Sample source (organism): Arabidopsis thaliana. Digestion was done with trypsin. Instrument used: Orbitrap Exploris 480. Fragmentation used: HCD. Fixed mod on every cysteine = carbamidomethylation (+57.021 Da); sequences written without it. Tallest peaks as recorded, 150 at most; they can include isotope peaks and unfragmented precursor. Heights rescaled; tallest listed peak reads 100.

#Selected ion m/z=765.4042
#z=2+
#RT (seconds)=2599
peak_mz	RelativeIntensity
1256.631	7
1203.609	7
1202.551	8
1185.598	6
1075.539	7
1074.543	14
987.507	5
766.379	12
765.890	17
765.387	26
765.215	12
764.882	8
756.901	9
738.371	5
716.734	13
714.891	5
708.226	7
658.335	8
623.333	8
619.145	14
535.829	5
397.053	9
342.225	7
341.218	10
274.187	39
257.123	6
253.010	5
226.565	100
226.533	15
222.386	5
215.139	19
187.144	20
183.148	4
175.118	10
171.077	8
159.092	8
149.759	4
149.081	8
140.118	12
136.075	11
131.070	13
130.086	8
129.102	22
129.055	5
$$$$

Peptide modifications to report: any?
No modifications to list.

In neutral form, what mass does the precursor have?
1528.794 Da, from (m/z − 1.00728) × 2.

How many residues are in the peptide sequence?
13 residues.

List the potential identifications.
TLLQSGHQYLDVR, probability 0.99

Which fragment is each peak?
y_1 at 175.118, y_2 at 274.187, y_8 at 987.507, y_9 at 1074.543, y_11 2+ at 658.335, y_12 2+ at 714.891, b_2 at 215.139, b_11 at 1256.631, a_2 at 187.144, precursor-NH3 2+ at 756.901, Imm-Y at 136.075, y_9 13C at 1075.539

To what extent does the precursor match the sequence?
m/z calculated: 765.4072. Resulting error: -3.9 ppm.

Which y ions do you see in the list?
y1, y2, y8, y9, y11 and y12.

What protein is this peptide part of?
Thiosulfate sulfurtransferase 18 (STR18, Q9FKW8), residues 24 to 36; it is shared, with other genes numbering 3.